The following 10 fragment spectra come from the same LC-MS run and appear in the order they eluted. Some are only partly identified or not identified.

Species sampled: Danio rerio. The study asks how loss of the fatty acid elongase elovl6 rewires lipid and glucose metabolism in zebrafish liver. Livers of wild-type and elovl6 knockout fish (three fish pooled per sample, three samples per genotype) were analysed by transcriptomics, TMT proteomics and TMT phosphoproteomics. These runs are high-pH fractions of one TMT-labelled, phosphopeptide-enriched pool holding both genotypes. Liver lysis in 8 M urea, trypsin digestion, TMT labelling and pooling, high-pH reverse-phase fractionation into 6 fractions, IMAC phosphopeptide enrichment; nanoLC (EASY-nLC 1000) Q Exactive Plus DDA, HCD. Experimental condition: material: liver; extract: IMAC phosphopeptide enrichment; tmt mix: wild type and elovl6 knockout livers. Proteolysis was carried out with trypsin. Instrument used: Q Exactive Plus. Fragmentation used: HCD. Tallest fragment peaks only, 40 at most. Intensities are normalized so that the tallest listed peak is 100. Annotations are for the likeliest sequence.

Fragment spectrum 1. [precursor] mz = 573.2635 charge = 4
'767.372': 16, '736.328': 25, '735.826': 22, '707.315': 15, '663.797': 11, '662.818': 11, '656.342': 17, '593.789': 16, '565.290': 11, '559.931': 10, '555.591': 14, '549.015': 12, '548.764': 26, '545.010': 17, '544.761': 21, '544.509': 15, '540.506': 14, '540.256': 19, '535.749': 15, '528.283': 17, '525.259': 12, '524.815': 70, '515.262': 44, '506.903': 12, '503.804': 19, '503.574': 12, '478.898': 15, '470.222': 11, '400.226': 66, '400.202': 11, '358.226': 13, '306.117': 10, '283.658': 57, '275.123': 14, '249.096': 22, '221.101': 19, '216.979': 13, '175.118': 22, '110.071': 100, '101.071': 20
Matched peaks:
  101.071 Imm-Q
  110.071 Imm-H
  175.118 y1
  400.226 y3
  515.262 b3-H3PO4
  525.259 y8^2
  528.283 y4
  548.764 precursor-H3PO4^4
  549.015 precursor-H3PO4^4 13C
  559.931 y13^3
  593.789 y9^2
  656.342 y5
  767.372 y6-NH3
Assignment: (tmt)-ESS(ph)PEQHHHQQQQPQR (fair); else (tmt)-ES(ph)SPEQHHHQQQQPQR (speculative)
Species: Danio rerio

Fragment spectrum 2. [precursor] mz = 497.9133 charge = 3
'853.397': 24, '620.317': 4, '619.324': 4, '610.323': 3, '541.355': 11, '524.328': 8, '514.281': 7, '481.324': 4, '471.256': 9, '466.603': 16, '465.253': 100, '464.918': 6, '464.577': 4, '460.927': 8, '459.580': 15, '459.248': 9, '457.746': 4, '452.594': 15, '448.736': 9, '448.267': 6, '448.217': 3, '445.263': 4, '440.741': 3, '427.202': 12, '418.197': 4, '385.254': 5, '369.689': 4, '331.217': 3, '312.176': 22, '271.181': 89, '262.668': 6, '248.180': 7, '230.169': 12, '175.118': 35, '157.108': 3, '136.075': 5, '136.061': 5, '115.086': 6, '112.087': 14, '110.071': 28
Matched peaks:
  110.071 Imm-H
  112.087 Imm-R-NH3
  157.108 y1-H2O
  175.118 y1
  230.169 intact tag
  262.668 y4-NH3^2
  271.181 y4^2
  331.217 b1
  369.689 b5-H3PO4^2
  427.202 b6-H3PO4^2
  440.741 y7^2
  445.263 b2
  465.253 precursor-H3PO4^3
  514.281 b3-H3PO4
  524.328 y4-NH3
  541.355 y4
  610.323 b9-H3PO4^2
  853.397 b6-H3PO4
Assignment: (tmt)-TNS(ph)HSDPIRR (good); else (tmt)-TNSHS(ph)DPIRR (speculative)
Error: -0.9 ppm | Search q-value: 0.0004 | Species: Danio rerio

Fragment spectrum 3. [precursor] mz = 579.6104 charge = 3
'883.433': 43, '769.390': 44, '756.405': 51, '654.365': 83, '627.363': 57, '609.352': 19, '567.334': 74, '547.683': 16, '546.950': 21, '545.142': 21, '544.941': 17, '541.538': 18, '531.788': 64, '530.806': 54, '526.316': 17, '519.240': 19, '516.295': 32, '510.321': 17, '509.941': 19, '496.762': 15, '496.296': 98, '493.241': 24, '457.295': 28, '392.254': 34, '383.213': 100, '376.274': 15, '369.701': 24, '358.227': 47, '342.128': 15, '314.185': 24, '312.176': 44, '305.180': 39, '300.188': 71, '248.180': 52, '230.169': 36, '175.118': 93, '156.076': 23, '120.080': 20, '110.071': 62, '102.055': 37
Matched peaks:
  102.055 Imm-E
  110.071 Imm-H
  175.118 y1
  230.169 intact tag
  312.176 y2
  358.227 b1
  383.213 y3
  457.295 b2
  496.296 y4
  526.316 b3-H3PO4
  546.950 precursor-H3PO4^3
  567.334 y5
  627.363 b4-H3PO4
  654.365 y6
  756.405 b5-H3PO4
  769.390 y7
  883.433 y8
Assignment: (tmt)-QVS(ph)TENDSALAHR (good); else (tmt)-QVST(ph)ENDSALAHR (speculative)
Error: +0.0 ppm | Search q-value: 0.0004 | Species: Danio rerio

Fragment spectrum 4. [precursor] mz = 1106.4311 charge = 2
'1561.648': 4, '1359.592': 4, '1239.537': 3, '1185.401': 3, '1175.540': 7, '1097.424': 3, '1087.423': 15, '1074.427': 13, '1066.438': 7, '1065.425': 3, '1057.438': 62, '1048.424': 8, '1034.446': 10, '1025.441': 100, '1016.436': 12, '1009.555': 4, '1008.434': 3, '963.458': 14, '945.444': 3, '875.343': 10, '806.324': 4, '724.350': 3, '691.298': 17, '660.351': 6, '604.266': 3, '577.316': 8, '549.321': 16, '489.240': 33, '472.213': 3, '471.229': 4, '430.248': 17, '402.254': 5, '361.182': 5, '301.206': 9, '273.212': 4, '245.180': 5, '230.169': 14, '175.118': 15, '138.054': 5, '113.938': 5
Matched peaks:
  175.118 y1
  230.169 intact tag
  273.212 a1
  301.206 b1
  361.182 y3
  402.254 a2
  430.248 b2
  471.229 y4-H2O
  472.213 y4-NH3
  489.240 y4
  549.321 a3
  577.316 b3
  604.266 y5
  660.351 b4-CH4SO
  691.298 y6
  724.350 b4
  806.324 y7
  875.343 y8-H3PO4
  963.458 b7-CH4SO
  1057.438 precursor-H3PO4^2
  1074.427 precursor-CH4SO^2
  1087.423 y10-H3PO4
  1097.424 precursor-H2O^2
  1175.540 b9-CH4SO
  1185.401 y10
  1239.537 b9
Assignment: (tmt)-AEFM(ox)SSEPDS(ph)DSDQGER (firm)
Error: -1.7 ppm | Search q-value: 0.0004 | Species: Danio rerio

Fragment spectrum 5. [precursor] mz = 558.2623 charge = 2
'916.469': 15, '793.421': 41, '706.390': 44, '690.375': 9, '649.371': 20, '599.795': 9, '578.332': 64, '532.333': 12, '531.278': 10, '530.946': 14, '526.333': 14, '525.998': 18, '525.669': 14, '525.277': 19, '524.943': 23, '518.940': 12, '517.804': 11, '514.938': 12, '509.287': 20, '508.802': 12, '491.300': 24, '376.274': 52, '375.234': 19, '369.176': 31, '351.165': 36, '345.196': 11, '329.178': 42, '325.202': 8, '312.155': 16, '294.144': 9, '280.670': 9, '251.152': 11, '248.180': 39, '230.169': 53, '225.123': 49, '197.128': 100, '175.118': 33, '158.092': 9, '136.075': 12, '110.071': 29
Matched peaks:
  225.123 b2-H3PO4
  230.169 intact tag
  312.155 b3-H3PO4
  329.178 int(LSGA)
  369.176 b4-H3PO4
  376.274 y1
  491.300 y2
  578.332 y3
  649.371 y4
  706.390 y5
  793.421 y6
Assignment: (ac)-S(ph)LSGASDK(tmt) (firm)
Error: -0.9 ppm | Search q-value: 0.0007 | Species: Danio rerio

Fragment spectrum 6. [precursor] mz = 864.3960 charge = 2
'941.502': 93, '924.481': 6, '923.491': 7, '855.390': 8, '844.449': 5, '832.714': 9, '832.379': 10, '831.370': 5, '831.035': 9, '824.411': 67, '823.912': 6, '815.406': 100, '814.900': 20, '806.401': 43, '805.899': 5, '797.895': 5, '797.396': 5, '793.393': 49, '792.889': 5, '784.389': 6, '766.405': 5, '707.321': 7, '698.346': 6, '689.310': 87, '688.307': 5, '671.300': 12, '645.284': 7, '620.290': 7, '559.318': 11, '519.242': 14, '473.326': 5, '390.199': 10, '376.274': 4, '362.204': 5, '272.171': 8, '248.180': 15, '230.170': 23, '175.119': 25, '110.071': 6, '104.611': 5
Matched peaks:
  175.119 y1
  230.170 intact tag
  362.204 a1
  390.199 b1
  519.242 b2
  559.318 y5
  620.290 b3
  689.310 b4-H3PO4
  815.406 precursor-H3PO4^2
  844.449 y8
  855.390 precursor-H2O^2
  923.491 y9-H2O
  924.481 y9-NH3
  941.502 y9
Assignment: (tmt)-C(cam)ETS(ph)PPSTPSSIR (firm)
Error: -1.5 ppm | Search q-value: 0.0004 | Species: Danio rerio

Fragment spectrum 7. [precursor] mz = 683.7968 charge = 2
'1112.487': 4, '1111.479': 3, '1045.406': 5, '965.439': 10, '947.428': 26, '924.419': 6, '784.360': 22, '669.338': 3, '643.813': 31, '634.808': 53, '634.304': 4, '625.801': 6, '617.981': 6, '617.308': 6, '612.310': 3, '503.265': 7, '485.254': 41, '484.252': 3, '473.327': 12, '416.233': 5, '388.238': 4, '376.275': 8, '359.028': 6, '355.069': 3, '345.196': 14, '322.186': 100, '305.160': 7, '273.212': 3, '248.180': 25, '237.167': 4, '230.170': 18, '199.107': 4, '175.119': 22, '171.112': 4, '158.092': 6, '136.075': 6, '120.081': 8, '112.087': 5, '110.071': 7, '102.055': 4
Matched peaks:
  112.087 Imm-R-NH3
  120.081 Imm-F
  136.075 Imm-Y
  158.092 y1-NH3
  175.119 y1
  230.170 intact tag
  305.160 y2-NH3
  322.186 y2
  345.196 b1
  388.238 a2
  416.233 b2
  485.254 b3-H3PO4
  634.808 precursor-H3PO4^2
  669.338 b5-H3PO4
  784.360 y6
  924.419 y8-H3PO4
  947.428 b7-H3PO4
  1045.406 b7
Assignment: (tmt)-DAS(ph)PSYDFR (firm)
Error: -1.1 ppm | Species: Danio rerio

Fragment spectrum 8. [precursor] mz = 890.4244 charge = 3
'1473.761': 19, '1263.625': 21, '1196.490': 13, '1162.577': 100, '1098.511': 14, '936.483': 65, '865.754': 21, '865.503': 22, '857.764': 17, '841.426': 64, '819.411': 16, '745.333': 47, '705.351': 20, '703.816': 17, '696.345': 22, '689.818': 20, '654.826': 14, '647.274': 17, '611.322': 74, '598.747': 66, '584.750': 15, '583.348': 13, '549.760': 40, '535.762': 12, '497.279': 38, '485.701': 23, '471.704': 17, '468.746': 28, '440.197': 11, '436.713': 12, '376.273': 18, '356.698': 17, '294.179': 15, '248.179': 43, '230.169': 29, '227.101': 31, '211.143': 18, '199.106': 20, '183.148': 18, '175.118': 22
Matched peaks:
  175.118 y1
  183.148 int(PL-CO)
  199.106 int(TP)
  211.143 int(PL)
  227.101 int(PE)
  230.169 intact tag
  356.698 b4-H3PO4^2
  436.713 b5-H3PO4^2
  468.746 y8^2
  485.701 b5^2
  497.279 y4
  549.760 b7-H3PO4^2
  583.348 b3-H3PO4
  598.747 b7^2
  611.322 y5
  647.274 b8^2
  654.826 b9-H3PO4^2
  703.816 b9^2
  705.351 b10-H3PO4^2
  745.333 b10-H2O^2
  841.426 y15-H2O^2
  857.764 precursor-H3PO4^3
  936.483 y8
  1098.511 b7-H3PO4
  1162.577 y10
  1196.490 b7
  1263.625 y11
  1473.761 y13
Assignment: (tmt)-RQS(ph)EC(cam)PEPLTPEPLDNPPQR (firm)
Error: -0.2 ppm | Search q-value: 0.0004 | Species: Danio rerio

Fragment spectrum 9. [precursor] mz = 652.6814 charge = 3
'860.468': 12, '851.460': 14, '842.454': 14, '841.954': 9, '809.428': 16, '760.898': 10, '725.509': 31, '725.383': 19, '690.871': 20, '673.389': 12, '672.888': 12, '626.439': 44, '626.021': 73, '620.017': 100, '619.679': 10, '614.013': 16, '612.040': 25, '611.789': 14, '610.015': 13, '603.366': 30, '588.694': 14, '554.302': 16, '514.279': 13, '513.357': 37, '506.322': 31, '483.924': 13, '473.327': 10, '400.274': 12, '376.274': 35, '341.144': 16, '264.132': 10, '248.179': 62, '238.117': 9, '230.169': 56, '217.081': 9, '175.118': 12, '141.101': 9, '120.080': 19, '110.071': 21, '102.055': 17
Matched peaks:
  120.080 Imm-F
  230.169 intact tag
  376.274 y1
  506.322 y4^2
  514.279 b3-H3PO4
  620.017 precursor-H3PO4^3
  672.888 y7^2
  673.389 y7^2 13C
Assignment: (tmt)-NS(ph)TFADMFK(tmt)K(tmt) (fair); else (tmt)-NST(ph)FADMFK(tmt)K(tmt) (speculative)
Species: Danio rerio

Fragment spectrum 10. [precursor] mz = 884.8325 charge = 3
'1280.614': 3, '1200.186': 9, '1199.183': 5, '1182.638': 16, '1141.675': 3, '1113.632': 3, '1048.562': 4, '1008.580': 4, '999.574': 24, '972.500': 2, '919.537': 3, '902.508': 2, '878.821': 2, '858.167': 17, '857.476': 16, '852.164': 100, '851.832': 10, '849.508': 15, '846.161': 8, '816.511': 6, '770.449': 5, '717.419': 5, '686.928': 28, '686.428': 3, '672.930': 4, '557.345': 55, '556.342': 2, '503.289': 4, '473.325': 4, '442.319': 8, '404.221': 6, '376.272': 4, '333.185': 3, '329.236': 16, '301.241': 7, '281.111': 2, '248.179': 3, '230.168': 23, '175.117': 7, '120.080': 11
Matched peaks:
  120.080 Imm-F
  175.117 y1
  230.168 intact tag
  301.241 a1
  329.236 b1
  333.185 y3
  404.221 y4
  442.319 b2
  503.289 y5
  557.345 b3
  686.928 b8^2
  717.419 y7
  770.449 y13-H3PO4^2
  816.511 int(PFTIK(tmt))
  849.508 b11^2
  852.164 precursor-H3PO4^3
  857.476 y9-H3PO4
  878.821 precursor-H2O^3
  902.508 b6
  919.537 b13-H3PO4^2
  972.500 y10-H3PO4
  999.574 y17-H3PO4^2
  1048.562 y17^2
  1113.632 y19-H3PO4^2
  1182.638 y12-H3PO4
  1280.614 y12
Assignment: (tmt)-VIDPFTIK(tmt)PLDAS(ph)TIVASAR (firm)
Error: +1.9 ppm | Species: Danio rerio